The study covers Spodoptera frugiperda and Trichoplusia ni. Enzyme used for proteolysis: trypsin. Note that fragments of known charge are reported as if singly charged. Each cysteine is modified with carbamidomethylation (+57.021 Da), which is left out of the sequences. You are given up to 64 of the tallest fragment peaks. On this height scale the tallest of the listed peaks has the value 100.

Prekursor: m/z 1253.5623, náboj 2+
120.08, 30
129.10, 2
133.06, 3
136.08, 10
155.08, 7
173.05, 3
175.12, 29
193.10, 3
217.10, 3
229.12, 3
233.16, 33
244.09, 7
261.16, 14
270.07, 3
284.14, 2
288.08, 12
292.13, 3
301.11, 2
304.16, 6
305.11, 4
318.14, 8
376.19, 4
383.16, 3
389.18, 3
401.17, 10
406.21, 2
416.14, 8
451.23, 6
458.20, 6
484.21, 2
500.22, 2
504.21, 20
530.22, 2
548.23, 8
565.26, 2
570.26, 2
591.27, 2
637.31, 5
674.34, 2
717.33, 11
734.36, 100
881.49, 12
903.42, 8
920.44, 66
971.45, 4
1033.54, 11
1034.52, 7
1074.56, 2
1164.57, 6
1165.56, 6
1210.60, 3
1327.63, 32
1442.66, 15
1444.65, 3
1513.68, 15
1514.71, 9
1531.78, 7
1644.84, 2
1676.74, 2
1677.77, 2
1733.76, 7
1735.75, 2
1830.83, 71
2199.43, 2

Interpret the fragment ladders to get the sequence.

The 2+ precursor ion, m/z 1253.5623, has neutral mass 2505.110 Da.

From a start of water plus a proton (19.018), the y ions read from the C-terminal end:
y1 175.12: +156.10 = R
y2 304.16: +129.04 = E
y3 451.23: +147.07 = F
y4 637.31: +186.08 = W
y5 734.36: +97.05 = P
y6 920.44: +186.08 = W
y8 1164.57: +244.13 = tentatively F + P, or L/I + M, order unknown
y9 1327.63: +163.06 = Y
y10 1442.66: +115.03 = D
y11 1513.68: +71.02 = A
y12 1676.74: +163.06 = Y
y13 1733.76: +57.02 = G
Last y ion to whole peptide (MH+): 772.36 = a stretch of undetermined residues

b ladder from the N-terminus, baseline proton = 1.007:
b2 261.16: +260.15 = tentatively F + L/I, order unknown
b3 376.19: +115.03 = D
b5 548.23: +172.04 = tentatively D + G, order unknown

The complement of y 1733.76 lies 225.13 from b 548.23: tentatively K + P, order unknown

Together the steps give (260.15 Da)D(172.04 Da)(225.13 Da)GYADY(244.13 Da)WPWFER, with each open stretch written as its mass.

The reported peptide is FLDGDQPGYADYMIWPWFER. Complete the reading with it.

The gap of 260.15 is FL, calculated 260.152.
The gap of 172.04 is GD, calculated 172.048.
The gap of 225.13 is QP, calculated 225.111.
The gap of 244.13 is MI, calculated 244.125.
Total: 2505.110 Da calculated, 2505.110 Da from the precursor.

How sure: 99%
Ions assigned: Imm-F = 120.08, Imm-Y = 136.08, int. PG = 155.08, int. DG = 173.05, y(1) = 175.12, int. LD = 229.12, a(2) = 233.16, int. DQ = 244.09, b(2) = 261.16, int. WP = 284.14, int. DGD = 288.08, int. GYA = 292.13, int. GDQ = 301.11, y(2) = 304.16, int. PGY = 318.14, b(3) = 376.19, int. PGYA = 389.18, int. DGDQ = 416.14, y(3) = 451.23, int. PGYAD = 504.21, b(5)-H2O = 530.22, b(5) = 548.23, y(4) = 637.31, y(5)-NH3 = 717.33, y(5) = 734.36, y(6)-NH3 = 903.42, y(6) = 920.44, y(15)-NH3^2+ = 971.45, y(8) = 1164.57, y(9) = 1327.63, y(10) = 1442.66, y(11) = 1513.68, y(12) = 1676.74, y(13) = 1733.76, y(14) = 1830.83